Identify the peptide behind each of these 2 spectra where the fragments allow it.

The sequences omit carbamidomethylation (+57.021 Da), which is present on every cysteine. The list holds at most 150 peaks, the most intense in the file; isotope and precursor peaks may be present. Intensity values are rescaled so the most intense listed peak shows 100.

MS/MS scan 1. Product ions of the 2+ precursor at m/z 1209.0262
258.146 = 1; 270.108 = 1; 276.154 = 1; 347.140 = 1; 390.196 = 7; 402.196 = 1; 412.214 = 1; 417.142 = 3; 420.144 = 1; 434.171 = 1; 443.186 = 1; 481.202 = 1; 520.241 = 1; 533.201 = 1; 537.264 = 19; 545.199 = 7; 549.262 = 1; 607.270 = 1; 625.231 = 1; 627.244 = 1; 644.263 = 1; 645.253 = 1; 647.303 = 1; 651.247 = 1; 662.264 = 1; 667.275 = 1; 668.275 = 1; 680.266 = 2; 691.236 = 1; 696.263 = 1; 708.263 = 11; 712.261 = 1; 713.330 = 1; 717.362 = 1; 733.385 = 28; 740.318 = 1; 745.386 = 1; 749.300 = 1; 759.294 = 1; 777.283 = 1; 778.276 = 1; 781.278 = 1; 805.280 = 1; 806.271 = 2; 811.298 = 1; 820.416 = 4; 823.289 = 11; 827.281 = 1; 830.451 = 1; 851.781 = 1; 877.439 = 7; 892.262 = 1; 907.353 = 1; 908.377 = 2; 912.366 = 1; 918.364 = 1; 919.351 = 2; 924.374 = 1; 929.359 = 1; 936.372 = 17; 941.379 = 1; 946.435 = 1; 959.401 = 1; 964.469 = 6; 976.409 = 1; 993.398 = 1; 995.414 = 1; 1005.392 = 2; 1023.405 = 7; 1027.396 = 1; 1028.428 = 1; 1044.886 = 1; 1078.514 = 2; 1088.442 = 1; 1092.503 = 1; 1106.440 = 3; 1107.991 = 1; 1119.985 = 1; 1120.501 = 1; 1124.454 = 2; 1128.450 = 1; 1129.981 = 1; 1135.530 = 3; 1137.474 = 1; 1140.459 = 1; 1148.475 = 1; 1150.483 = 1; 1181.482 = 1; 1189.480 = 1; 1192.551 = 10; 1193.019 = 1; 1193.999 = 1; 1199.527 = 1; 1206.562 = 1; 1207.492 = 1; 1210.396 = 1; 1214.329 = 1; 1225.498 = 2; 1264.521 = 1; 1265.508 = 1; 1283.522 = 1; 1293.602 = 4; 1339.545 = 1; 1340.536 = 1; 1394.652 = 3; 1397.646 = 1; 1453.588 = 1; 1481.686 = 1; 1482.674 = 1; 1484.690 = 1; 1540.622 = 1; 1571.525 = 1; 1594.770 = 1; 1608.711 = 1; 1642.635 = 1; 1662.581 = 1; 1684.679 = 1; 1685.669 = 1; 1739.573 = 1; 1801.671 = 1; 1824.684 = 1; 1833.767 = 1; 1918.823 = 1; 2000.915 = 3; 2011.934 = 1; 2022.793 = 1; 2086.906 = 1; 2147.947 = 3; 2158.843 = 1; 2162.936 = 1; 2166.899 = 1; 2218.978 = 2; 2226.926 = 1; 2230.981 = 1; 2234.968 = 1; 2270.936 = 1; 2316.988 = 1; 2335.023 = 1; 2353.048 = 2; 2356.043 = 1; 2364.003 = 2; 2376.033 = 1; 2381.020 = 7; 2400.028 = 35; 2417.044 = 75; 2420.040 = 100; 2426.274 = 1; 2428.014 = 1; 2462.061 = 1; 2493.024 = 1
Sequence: (+27.99)-GEAMQYDLSTTGGNSGSPVFNEK
Estimated confidence: medium
Close rivals: nothing close
Precursor neutral mass: 2416.038 Da
Peak labels: [(276.154, "y2"), (390.196, "y3"), (537.264, "y4"), (733.385, "y6"), (820.416, "y7"), (877.439, "y8"), (964.469, "y9"), (1078.514, "y10"), (1135.530, "y11"), (1192.551, "y12"), (1293.602, "y13"), (647.303, "y13^2+"), (1394.652, "y14"), (1481.686, "y15"), (1594.770, "y16"), (2000.915, "y19"), (417.142, "b4"), (545.199, "b5"), (708.263, "b6"), (823.289, "b7"), (936.372, "b8"), (1023.405, "b9"), (1124.454, "b10"), (1225.498, "b11"), (1339.545, "b13"), (1453.588, "b14"), (1540.622, "b15"), (1684.679, "b17"), (2270.936, "b22"), (258.146, "y2-H2O"), (520.241, "y4-NH3"), (691.236, "b6-NH3"), (805.280, "b7-H2O"), (918.364, "b8-H2O"), (919.351, "b8-NH3"), (1005.392, "b9-H2O"), (1106.440, "b10-H2O"), (680.266, "a6"), (908.377, "a8"), (995.414, "a9"), (2417.044, "precursor"), (1685.669, "b17 iso1")]

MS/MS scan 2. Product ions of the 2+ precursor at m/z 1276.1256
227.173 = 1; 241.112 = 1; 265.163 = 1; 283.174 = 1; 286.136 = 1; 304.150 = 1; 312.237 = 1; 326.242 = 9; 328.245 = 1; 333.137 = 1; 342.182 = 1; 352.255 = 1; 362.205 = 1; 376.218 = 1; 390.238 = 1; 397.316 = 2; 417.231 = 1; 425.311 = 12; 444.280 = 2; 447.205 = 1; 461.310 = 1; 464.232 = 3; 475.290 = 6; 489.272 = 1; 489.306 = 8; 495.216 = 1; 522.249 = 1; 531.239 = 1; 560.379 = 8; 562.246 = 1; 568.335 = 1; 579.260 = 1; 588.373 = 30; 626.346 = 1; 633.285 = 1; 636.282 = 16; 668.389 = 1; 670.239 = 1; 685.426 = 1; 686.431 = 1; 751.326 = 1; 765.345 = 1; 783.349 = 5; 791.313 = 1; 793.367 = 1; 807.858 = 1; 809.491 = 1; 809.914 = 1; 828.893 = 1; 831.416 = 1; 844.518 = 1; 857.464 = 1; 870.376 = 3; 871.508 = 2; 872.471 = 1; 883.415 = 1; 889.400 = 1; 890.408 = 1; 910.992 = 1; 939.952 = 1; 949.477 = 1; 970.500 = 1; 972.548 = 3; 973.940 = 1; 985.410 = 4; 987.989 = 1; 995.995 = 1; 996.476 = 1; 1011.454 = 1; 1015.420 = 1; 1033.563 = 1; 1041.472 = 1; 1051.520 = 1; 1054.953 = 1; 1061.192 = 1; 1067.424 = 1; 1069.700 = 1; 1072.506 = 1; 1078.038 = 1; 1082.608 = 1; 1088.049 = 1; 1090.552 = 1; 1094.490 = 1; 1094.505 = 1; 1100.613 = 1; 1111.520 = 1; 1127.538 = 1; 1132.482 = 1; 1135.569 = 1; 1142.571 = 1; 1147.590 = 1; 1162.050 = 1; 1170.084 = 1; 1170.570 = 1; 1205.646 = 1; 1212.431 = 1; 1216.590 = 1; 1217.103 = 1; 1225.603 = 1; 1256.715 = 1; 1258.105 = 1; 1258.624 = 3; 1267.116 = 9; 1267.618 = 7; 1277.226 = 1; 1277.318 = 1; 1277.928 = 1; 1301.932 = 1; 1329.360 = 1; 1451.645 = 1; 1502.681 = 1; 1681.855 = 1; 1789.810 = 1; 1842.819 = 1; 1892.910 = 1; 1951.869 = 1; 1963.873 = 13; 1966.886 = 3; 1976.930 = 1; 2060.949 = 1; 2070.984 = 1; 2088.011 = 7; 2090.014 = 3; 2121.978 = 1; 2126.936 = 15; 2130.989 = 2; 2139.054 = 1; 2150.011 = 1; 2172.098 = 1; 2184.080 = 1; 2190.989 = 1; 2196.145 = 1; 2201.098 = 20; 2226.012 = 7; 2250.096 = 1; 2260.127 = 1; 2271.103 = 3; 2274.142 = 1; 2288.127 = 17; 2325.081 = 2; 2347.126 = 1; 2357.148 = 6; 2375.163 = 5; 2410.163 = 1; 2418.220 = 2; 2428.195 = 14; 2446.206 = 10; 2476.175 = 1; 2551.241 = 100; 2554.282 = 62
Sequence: LLVVYPWTQRYFDSFGDLSSAS
Estimated confidence: high
Close rivals: nothing close
Chemical formula: C120H171N27O35; Intensity explained: 70%; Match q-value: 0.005; Precursor neutral mass: 2550.237 Da; Order taken from the database: none
Peak labels: [(464.232, "y5"), (579.260, "y6"), (636.282, "y7"), (783.349, "y8"), (870.376, "y9"), (985.410, "y10"), (1132.482, "y11"), (1451.645, "y13"), (1963.873, "y17"), (2126.936, "y18"), (2226.012, "y19"), (2325.081, "y20"), (227.173, "b2"), (326.242, "b3"), (425.311, "b4"), (588.373, "b5"), (685.426, "b6"), (871.508, "b7"), (972.548, "b8"), (1100.613, "b9"), (1256.715, "b10"), (1681.855, "b13"), (2088.011, "b17"), (2201.098, "b18"), (2288.127, "b19"), (2375.163, "b20"), (2446.206, "b21"), (333.137, "y4-H2O"), (765.345, "y8-H2O"), (973.940, "y17-NH3^2+"), (1082.608, "b9-H2O"), (949.477, "b15-H2O^2+"), (2070.984, "b17-NH3"), (2184.080, "b18-NH3"), (2271.103, "b19-NH3"), (1135.569, "b19-H2O^2+"), (2357.148, "b20-H2O"), (2428.195, "b21-H2O"), (397.316, "a4"), (560.379, "a5"), (2260.127, "a19"), (1267.116, "precursor-H2O^2+"), (2551.241, "precursor"), (362.205, "VVY internal"), (475.290, "LVVY internal"), (1267.618, "precursor-H2O^2+ iso1")]

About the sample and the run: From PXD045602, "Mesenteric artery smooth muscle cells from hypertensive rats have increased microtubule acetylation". The sample analysed here came from Rattus norvegicus. Mesenteric arteries (100 µg) immunoprecipitated with anti-acetylated tubulin antibodies, eluted, modified FASP, trypsin plus Glu-C digestion, STAGE-tip cleanup; timsTOF Pro LC-MS/MS. Digestion of the proteins employed trypsin. These spectra were measured on timsTOF Pro. Multiply charged fragments may be listed at their singly charged m/z, since the data were charge-deconvoluted.